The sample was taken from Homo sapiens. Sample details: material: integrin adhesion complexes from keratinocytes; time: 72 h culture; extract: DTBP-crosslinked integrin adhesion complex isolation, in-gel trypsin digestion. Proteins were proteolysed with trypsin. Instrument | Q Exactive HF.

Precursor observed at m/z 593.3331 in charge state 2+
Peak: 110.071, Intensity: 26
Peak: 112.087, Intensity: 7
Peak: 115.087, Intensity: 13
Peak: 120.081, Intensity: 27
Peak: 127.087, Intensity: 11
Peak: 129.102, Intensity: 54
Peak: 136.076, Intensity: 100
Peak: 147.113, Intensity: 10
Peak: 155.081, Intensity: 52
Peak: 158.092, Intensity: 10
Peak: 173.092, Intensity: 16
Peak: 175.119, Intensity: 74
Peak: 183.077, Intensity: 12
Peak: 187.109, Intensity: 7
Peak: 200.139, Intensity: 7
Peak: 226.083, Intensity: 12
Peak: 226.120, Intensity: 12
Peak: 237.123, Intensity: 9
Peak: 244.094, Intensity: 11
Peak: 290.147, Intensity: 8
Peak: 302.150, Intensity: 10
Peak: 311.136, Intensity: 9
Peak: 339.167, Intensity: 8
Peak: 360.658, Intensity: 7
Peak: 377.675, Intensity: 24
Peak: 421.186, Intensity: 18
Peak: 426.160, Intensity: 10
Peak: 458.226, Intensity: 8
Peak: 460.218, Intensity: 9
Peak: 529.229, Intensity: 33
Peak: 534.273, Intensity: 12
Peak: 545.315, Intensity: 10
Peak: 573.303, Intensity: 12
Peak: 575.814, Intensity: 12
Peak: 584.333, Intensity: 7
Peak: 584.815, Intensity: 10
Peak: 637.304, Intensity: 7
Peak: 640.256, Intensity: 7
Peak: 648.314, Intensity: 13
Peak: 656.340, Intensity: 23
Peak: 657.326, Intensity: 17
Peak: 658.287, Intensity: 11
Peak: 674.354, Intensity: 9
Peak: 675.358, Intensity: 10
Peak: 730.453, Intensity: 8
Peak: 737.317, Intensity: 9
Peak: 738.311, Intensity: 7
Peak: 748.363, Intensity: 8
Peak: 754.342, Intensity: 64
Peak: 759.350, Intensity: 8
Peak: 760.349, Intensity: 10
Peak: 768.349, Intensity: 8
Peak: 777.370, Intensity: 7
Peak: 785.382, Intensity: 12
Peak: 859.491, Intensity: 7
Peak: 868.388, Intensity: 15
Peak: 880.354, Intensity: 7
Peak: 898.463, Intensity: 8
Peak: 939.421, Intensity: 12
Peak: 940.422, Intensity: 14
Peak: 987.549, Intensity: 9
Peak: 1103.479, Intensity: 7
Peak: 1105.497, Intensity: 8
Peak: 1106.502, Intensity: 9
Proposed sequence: (ac)-RQESLELIR
Match probability: 0.65
Not ruled out: none of these (0.35)
Measured neutral mass: 1184.652 Da
Fragment ions: 112.087: immonium R-NH3; 158.092: y1-NH3; 175.119: y1; 584.333: prec-H2O(2+); 584.815: prec-NH3(2+); 656.340: b5; 730.453: y6; 768.349: b6-NH3; 785.382: b6; 859.491: y7; 898.463: b7; 987.549: y8